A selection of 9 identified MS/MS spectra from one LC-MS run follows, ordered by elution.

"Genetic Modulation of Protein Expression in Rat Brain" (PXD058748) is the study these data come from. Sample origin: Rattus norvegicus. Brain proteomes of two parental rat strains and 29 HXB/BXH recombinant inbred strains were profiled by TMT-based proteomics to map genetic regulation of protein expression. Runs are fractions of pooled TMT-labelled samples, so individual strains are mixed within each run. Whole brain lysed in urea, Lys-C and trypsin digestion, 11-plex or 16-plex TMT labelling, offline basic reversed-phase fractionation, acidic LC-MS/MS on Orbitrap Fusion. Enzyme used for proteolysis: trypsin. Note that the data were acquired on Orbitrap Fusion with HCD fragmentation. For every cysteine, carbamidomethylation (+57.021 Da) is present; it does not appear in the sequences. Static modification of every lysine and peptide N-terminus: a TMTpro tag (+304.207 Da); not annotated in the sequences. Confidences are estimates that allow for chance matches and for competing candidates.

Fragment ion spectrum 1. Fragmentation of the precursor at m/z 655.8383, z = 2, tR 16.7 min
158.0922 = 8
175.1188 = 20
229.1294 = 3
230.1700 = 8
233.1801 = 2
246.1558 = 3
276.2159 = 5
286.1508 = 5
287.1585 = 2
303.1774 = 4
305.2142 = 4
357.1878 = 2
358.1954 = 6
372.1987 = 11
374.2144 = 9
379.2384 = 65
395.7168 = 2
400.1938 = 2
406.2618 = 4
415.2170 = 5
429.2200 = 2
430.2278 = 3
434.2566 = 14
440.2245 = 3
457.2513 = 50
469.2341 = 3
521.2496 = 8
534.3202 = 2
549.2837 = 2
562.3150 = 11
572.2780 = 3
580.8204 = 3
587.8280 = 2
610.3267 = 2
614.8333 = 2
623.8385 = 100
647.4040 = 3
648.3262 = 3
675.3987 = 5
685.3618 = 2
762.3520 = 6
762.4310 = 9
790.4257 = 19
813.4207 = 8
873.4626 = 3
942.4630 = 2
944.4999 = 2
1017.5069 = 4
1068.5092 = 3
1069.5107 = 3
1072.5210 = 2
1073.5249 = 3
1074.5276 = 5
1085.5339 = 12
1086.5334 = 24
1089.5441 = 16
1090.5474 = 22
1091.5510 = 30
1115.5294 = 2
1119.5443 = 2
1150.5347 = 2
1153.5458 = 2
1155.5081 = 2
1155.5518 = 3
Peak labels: {"175.12": "y1", "246.16": "y2", "303.18": "y3", "374.21": "y4", "521.25": "y5", "434.26": "b1", "562.32": "b2", "675.40": "b3", "790.43": "b4", "158.09": "y1-NH3", "229.13": "y2-NH3", "286.15": "y3-NH3", "357.19": "y4-NH3", "457.25": "y5-CH4SO", "572.28": "y6-CH4SO", "685.36": "y7-CH4SO", "813.42": "y8-CH4SO", "873.46": "b5-CH4SO", "944.50": "b6-CH4SO", "406.26": "a1", "534.32": "a2", "647.40": "a3", "762.43": "a4", "623.84": "p-CH4SO++", "305.21": "intact tag"}
First choice: EQLDM[+15.9949]AGAR
Est. probability: 0.99
Theoretical neutral mass: 1309.6621 Da | Stretches of unproven order: none

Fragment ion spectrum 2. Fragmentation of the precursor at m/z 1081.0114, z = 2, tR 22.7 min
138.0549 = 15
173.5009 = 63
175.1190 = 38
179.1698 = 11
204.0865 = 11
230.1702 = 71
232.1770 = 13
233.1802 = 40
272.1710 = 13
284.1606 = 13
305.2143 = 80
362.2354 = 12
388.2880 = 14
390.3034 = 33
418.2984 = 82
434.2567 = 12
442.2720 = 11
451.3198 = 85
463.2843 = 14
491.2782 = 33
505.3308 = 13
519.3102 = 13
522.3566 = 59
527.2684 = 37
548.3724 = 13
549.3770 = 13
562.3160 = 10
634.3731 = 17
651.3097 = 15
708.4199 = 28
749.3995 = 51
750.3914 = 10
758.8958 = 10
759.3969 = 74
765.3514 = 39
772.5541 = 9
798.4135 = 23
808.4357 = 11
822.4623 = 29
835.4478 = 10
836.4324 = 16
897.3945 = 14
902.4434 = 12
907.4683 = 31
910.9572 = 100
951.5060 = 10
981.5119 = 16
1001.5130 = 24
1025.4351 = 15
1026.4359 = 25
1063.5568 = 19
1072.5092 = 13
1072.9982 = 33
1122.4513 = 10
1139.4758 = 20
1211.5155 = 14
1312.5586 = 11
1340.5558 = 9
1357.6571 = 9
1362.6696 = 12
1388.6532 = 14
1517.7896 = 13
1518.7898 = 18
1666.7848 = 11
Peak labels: {"451.32": "y1", "522.36": "y2", "708.42": "y4", "822.46": "y5", "951.51": "y6", "362.24": "b1", "491.28": "b2", "651.31": "b3", "765.35": "b4", "1025.44": "b6", "1139.48": "b7", "505.33": "y2-NH3", "634.37": "y3-NH3", "1122.45": "b7-NH3", "463.28": "a2", "305.21": "intact tag"}
First choice: GECNMENAENGEAK
Est. probability: 0.99
Theoretical neutral mass: 2160.0073 Da | Stretches of unproven order: M5-E6, G11-E12

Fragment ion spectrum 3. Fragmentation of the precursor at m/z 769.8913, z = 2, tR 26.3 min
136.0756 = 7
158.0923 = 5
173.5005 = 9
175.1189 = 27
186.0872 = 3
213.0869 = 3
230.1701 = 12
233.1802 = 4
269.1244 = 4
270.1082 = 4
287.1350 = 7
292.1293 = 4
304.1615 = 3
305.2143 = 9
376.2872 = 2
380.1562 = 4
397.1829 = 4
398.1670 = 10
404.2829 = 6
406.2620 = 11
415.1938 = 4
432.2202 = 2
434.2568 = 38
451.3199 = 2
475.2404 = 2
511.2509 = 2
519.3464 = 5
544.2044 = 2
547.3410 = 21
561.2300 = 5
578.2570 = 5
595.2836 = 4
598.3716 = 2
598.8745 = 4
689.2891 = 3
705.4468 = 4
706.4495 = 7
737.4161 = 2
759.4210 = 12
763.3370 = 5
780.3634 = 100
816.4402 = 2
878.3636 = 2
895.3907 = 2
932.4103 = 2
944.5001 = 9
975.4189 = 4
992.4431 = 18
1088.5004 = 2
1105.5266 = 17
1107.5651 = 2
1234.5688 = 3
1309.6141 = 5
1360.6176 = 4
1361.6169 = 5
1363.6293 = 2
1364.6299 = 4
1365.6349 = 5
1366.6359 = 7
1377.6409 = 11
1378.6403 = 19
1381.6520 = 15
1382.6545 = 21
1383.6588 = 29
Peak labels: {"175.12": "y1", "304.16": "y2", "432.22": "y3", "595.28": "y4", "780.36": "y6", "895.39": "y7", "992.44": "y8", "1105.53": "y9", "434.26": "b1", "547.34": "b2", "759.42": "b4", "816.44": "b5", "944.50": "b6", "1107.57": "b7", "158.09": "y1-NH3", "287.14": "y2-NH3", "415.19": "y3-NH3", "578.26": "y4-NH3", "763.34": "y6-NH3", "878.36": "y7-NH3", "975.42": "y8-NH3", "1088.50": "y9-NH3", "406.26": "a1", "519.35": "a2", "186.09": "int. GQ", "213.09": "int. PD", "270.11": "int. PDG", "292.13": "int. QY", "398.17": "int. PDGQ", "561.23": "int. PDGQY", "689.29": "int. PDGQYQ", "136.08": "immonium Y", "305.21": "intact tag"}
First choice: ELPDGQYQER
Est. probability: 0.99
Theoretical neutral mass: 1537.7697 Da | Stretches of unproven order: none

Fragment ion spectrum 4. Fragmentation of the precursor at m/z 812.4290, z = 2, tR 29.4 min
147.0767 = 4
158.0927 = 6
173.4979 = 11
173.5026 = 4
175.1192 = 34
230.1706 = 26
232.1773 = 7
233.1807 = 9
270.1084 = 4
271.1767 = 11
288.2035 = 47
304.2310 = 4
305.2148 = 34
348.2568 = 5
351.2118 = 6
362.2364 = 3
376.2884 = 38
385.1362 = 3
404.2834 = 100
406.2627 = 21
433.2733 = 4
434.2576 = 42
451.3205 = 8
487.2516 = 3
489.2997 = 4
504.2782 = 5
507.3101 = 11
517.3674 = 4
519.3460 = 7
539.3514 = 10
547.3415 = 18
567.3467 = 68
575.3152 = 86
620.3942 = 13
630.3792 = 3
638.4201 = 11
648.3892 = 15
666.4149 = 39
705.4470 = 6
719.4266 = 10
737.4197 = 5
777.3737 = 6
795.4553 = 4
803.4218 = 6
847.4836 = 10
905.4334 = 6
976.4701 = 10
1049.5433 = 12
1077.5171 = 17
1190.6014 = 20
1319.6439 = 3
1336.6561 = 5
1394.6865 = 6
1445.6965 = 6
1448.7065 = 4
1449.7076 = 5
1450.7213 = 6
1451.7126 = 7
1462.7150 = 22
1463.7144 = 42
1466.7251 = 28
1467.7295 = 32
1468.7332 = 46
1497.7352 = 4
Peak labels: {"175.12": "y1", "288.20": "y2", "504.28": "y4", "575.32": "y5", "777.37": "y7", "905.43": "y8", "976.47": "y9", "1077.52": "y10", "1190.60": "y11", "434.26": "b1", "547.34": "b2", "648.39": "b3", "719.43": "b4", "847.48": "b5", "1049.54": "b7", "1336.66": "b10", "158.09": "y1-NH3", "271.18": "y2-NH3", "487.25": "y4-NH3", "630.38": "b3-H2O", "406.26": "a1", "519.35": "a2", "620.39": "a3", "803.42": "p-H2O++", "305.21": "intact tag"}
First choice: EITAQSDASEIR
Est. probability: 0.99
Theoretical neutral mass: 1622.8436 Da | Stretches of unproven order: S6-D7, S9-E10

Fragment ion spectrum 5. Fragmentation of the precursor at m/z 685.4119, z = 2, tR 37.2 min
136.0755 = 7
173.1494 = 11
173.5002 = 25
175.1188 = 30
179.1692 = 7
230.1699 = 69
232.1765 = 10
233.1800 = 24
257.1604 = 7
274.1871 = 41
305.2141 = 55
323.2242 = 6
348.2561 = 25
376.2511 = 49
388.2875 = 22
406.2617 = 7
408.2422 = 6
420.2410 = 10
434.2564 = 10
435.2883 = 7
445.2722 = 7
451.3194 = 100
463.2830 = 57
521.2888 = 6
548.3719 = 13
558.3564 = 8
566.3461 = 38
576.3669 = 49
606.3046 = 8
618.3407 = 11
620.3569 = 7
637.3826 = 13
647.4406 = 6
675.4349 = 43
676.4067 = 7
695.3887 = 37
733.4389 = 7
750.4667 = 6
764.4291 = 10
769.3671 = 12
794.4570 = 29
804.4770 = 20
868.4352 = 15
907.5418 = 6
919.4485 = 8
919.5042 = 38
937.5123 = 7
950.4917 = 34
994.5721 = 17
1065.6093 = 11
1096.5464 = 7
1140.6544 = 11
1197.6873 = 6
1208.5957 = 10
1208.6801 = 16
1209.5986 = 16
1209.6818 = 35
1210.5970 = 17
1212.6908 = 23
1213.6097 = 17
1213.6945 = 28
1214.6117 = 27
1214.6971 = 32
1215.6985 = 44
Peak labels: {"451.32": "y1", "637.38": "y3", "750.47": "y4", "434.26": "b1", "521.29": "b2", "620.36": "b3", "733.44": "b4", "919.50": "b6", "406.26": "a1", "676.41": "p-H2O++", "305.21": "intact tag"}
First choice: ESVLGEK
Est. probability: 0.90
Theoretical neutral mass: 1368.8110 Da | Stretches of unproven order: G5-E6
Further peaks fit a co-eluting peptide: DGEYVVEVR/2 at m/z 685.37, with y1 175.12, y2 274.19, b3 606.30, y6 764.43, b4 769.37, b5 868.44, y8 950.49, b7 1096.55

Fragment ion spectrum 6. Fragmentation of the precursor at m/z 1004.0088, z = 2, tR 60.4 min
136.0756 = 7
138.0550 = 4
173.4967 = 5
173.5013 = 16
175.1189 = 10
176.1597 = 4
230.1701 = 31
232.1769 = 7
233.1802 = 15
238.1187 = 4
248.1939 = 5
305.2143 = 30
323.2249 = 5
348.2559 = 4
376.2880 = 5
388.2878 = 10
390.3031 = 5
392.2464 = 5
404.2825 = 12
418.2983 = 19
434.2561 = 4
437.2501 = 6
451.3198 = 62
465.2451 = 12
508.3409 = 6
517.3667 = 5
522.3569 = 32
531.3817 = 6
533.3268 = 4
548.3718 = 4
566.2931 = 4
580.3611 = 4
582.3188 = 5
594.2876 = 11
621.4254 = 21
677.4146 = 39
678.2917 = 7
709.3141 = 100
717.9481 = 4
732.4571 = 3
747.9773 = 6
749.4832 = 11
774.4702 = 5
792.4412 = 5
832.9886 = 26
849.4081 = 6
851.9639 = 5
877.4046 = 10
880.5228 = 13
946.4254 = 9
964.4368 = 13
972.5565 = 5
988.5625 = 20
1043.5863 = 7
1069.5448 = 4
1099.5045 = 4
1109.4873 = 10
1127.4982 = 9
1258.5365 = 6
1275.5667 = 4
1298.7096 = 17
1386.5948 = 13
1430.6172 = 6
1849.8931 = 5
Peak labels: {"451.32": "y1", "522.36": "y2", "621.43": "y3", "749.48": "y4", "880.52": "y5", "1043.59": "y6", "1298.71": "y9", "465.25": "b1", "594.29": "b2", "709.31": "b3", "877.40": "b5", "964.44": "b6", "1127.50": "b7", "1258.54": "b8", "1386.59": "b9", "732.46": "y4-NH3", "946.43": "b6-H2O", "1109.49": "b7-H2O", "437.25": "a1", "566.29": "a2", "849.41": "a5", "1099.50": "a7", "678.29": "int. PASYMQ", "136.08": "immonium Y", "305.21": "intact tag"}
First choice: CEDPASYMQVAK
Est. probability: 0.99
Theoretical neutral mass: 2006.0098 Da | Stretches of unproven order: P4-A5

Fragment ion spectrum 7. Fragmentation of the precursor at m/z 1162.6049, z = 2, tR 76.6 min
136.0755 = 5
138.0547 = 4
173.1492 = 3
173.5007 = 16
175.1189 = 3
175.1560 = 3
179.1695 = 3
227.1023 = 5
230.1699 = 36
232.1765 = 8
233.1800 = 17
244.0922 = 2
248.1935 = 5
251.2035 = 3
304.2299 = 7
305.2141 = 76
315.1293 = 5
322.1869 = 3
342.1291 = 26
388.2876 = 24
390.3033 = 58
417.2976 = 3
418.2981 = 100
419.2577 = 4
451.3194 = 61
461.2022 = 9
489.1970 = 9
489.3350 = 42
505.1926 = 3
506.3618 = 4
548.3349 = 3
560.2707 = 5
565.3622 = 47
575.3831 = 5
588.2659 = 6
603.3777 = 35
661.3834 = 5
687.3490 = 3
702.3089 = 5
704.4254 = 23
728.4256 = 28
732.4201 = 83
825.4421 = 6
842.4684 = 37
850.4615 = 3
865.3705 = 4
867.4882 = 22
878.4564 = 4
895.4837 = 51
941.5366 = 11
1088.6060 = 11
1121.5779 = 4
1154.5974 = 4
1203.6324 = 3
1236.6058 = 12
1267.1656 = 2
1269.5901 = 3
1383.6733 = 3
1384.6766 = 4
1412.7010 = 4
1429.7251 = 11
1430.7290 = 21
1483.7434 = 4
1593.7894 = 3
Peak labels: {"451.32": "y1", "565.36": "y2", "728.43": "y3", "842.47": "y4", "941.54": "y5", "1088.61": "y6", "1203.63": "y7", "1429.73": "y9", "418.30": "b1", "489.34": "b2", "603.38": "b3", "732.42": "b4", "895.48": "b5", "1121.58": "b7", "1236.61": "b8", "1383.67": "b9", "548.33": "y2-NH3", "825.44": "y4-NH3", "1412.70": "y9-NH3", "878.46": "b5-NH3", "390.30": "a1", "575.38": "a3", "704.43": "a4", "867.49": "a5", "227.10": "int. PE", "244.09": "int. NE", "315.13": "int. ANE", "342.13": "int. PED", "489.20": "int. PEDF", "505.19": "int. YPED", "588.27": "int. PEDFV", "702.31": "int. PEDFVN", "136.08": "immonium Y", "305.21": "intact tag", "1384.68": "b9 isotope"}
First choice: IANEYPEDFVNYNK
Est. probability: 0.99
Theoretical neutral mass: 2323.1982 Da | Stretches of unproven order: P6-E7

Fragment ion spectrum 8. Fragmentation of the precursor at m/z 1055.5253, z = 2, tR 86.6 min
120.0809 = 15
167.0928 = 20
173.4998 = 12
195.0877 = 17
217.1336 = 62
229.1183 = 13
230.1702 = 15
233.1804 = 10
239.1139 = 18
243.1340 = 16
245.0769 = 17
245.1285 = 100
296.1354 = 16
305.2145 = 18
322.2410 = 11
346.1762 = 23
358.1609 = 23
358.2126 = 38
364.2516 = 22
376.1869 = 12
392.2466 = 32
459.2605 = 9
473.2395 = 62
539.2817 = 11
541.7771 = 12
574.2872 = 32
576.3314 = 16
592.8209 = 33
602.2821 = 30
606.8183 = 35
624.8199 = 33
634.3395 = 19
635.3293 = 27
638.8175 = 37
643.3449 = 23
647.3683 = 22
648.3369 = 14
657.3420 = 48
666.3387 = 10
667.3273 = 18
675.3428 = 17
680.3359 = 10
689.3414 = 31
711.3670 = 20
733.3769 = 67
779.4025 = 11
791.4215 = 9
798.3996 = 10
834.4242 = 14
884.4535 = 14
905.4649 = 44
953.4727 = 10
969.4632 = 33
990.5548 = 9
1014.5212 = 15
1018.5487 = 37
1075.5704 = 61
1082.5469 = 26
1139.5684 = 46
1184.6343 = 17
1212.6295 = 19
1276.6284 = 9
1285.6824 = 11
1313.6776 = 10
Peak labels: {"733.38": "y6", "834.42": "y7", "392.25": "b1", "539.28": "b2", "711.37": "b4", "798.40": "b5", "969.46": "b7", "1082.55": "b8", "1139.57": "b9", "1276.63": "b10", "638.82": "b10++", "689.34": "b11++", "243.13": "y2-H2O", "358.16": "y3-H2O", "953.47": "y8-H2O", "576.33": "b3-CH4SO", "647.37": "b4-CH4SO", "791.42": "b6-CH4SO", "905.46": "b7-CH4SO", "1018.55": "b8-CH4SO", "1075.57": "b9-CH4SO", "1212.63": "b10-CH4SO", "1313.68": "b11-CH4SO", "680.34": "b11-H2O++", "364.25": "a1", "296.14": "int. GHT", "346.18": "int. TPF", "358.21": "int. PFL", "376.19": "int. FLD", "459.26": "int. TPFL", "473.24": "int. PFLD", "602.28": "int. PFLDE", "120.08": "immonium F", "305.21": "intact tag"}
First choice: SM[+15.9949]TASGNLGHTPFLDEL
Est. probability: 0.99
Theoretical neutral mass: 2109.0373 Da | Stretches of unproven order: T3-A4, G6-N7, P12-L17

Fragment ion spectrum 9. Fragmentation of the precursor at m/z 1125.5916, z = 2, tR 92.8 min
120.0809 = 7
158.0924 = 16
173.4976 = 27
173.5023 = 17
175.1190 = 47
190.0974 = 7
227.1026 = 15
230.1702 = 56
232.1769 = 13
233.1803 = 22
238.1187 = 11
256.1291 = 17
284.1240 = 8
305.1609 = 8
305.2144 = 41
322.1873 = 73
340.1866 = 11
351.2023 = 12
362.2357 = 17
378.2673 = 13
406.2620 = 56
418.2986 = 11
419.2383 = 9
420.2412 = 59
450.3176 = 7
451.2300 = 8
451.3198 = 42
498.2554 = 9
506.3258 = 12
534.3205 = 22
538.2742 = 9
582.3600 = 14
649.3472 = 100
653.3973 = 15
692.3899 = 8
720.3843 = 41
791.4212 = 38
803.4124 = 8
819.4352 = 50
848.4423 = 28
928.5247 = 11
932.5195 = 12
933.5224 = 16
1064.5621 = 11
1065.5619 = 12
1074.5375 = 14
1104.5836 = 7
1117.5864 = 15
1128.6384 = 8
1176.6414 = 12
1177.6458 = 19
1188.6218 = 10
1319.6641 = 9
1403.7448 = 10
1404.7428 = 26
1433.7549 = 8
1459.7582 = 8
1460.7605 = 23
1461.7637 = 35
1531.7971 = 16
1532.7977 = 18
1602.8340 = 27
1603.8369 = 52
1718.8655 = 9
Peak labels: {"175.12": "y1", "322.19": "y2", "451.23": "y3", "819.44": "y7", "932.52": "y8", "1176.64": "y10", "1459.76": "y13", "406.26": "b1", "534.32": "b2", "649.35": "b3", "720.38": "b4", "791.42": "b5", "848.44": "b6", "1074.54": "b8", "158.09": "y1-NH3", "305.16": "y2-NH3", "378.27": "a1", "506.33": "a2", "692.39": "a4", "227.10": "int. PE", "238.12": "int. PAS-H2O", "256.13": "int. PAS", "284.12": "int. GPE", "340.19": "int. PEL", "498.26": "int. PASIE", "120.08": "immonium F", "305.21": "intact tag"}
First choice: TQDAAGPELMLPASIEFR
Est. probability: 0.99
Theoretical neutral mass: 2249.1687 Da | Stretches of unproven order: P7-E8, L9-M10, P12-I15